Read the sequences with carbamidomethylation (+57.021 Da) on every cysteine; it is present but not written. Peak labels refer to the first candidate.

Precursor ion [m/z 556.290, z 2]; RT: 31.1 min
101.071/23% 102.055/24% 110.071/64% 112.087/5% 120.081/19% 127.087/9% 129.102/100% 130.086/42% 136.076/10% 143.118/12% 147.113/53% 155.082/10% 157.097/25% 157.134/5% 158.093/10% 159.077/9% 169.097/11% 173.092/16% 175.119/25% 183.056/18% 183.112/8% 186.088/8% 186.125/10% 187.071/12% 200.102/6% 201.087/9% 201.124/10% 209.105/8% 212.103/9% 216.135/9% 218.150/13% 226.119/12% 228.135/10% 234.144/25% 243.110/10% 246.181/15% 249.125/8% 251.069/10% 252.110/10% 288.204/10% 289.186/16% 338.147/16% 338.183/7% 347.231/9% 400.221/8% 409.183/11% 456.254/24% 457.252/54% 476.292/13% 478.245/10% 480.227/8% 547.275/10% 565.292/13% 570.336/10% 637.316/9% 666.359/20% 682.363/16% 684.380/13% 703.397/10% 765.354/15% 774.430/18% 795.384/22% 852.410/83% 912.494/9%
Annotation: 147.11: y1 | 234.14: y2 | 347.23: y3 | 703.40: y7 | 774.43: y8 | 456.25: y9^2 | 201.09: b2 | 338.15: b3 | 409.18: b4 | 480.23: b5 | 765.35: b8 | 129.10: y1-H2O | 130.09: y1-NH3 | 216.14: y2-H2O | 173.09: a2 | 102.06: immonium E | 110.07: immonium H
Peptide candidates: {"AEHAAEGVLSK": "99%"}
Modified residues: none
Intensity explained: 40%
Cleavages seen: 7 of 10
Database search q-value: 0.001
Protein: Uncharacterized protein (D9Q98_001400, A0A9D4TZZ6)
Residues: 277-287
Protein's organism: Chlorella vulgaris

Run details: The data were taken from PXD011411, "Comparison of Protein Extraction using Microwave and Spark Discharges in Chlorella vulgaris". Sampled organism(s): Chlorella vulgaris. Protease for the digest: trypsin. Which instrument and fragmentation? Q Exactive and HCD.